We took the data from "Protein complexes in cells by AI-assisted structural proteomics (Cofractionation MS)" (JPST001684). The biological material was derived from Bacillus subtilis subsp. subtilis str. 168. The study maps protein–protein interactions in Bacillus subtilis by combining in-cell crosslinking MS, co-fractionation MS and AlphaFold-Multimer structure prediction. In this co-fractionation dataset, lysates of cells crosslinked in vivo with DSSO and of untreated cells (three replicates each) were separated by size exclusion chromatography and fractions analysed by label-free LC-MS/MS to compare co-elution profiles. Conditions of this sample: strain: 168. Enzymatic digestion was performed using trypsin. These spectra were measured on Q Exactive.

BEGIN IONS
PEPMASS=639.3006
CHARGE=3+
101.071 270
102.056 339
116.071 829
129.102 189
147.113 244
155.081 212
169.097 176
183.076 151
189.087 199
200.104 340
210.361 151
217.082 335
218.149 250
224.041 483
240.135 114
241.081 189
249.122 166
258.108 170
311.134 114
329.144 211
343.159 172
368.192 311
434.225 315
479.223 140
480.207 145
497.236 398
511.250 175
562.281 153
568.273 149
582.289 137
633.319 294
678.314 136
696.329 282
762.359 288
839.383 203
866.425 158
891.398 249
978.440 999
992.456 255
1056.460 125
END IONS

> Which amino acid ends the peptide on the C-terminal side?
Lysine, K.

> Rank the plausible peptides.
QAEPAAQE[Methyl]VSEEAQSEAK
Confidence: fairly high

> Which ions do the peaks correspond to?
101.071	a1
102.056	imm(E)
129.102	y1-H2O
147.113	y1
169.097	internal PA
183.076	b2-NH3
189.087	internal SE-CO
200.104	b2
217.082	internal SE
218.149	y2
240.135	internal PAA
311.134	b3-H2O
329.144	b3
343.159	internal AQE[Methyl]
368.192	internal PAAQ
434.225	y4
479.223	b5-H2O
480.207	b5-NH3
497.236	b5
511.250	internal PAAQE[Methyl]
562.281	y5
568.273	b6
633.319	y6
678.314	b7-H2O
696.329	b7
762.359	y7
839.383	b8
891.398	y8
978.440	y9

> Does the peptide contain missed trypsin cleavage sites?
Zero missed sites.

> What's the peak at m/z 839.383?
What appears at m/z 839.383 is b8, namely the first 8 residues (QAEPAAQE), charge 1+.

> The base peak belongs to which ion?
m/z: 978.440 | Ion: y9 | Description: the last 9 residues (SEEAQSEAK), charge 1+

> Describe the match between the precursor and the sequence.
m/z (calc) = 639.3008; error = -0.4 ppm.